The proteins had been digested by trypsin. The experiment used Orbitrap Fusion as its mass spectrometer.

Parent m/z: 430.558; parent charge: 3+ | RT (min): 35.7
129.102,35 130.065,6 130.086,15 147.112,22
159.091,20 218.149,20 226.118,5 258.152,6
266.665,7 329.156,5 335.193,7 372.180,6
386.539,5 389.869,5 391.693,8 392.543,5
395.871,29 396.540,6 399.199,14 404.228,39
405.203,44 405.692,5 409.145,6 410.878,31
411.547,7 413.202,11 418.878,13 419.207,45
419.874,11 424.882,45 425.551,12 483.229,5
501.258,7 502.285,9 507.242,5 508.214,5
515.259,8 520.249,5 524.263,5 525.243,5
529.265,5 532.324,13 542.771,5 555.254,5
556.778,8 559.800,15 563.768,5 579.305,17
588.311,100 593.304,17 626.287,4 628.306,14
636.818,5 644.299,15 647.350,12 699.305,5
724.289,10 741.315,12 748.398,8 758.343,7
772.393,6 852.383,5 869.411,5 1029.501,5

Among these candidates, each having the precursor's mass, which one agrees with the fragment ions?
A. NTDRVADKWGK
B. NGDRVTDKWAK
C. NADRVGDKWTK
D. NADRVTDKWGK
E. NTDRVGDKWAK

NGDRVTDKWAK, choice B. Number of matched b and y ions: 2 for A, 11 for B, 2 for C, 2 for D and 8 for E.

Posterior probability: 0.99
Peaks accounted for: 129.10 is y1-H2O, 130.09 is y1-NH3, 147.11 is y1, 159.09 is imm(W), 218.15 is y2, 258.15 is y4-NH3++, 266.67 is y4++, 329.16 is internal GDR, 335.19 is y8+++, 392.54 is y10+++, 404.23 is y3, 424.88 is parent-NH3+++, 502.29 is y8++, 525.24 is b5-NH3, 532.32 is y4, 559.80 is y9++, 563.77 is b10-NH3++, 579.31 is y10-H2O++, 588.31 is y10++, 626.29 is b6-NH3, 647.35 is y5, 741.32 is b7-NH3, 748.40 is y6, 758.34 is b7, 869.41 is b8-NH3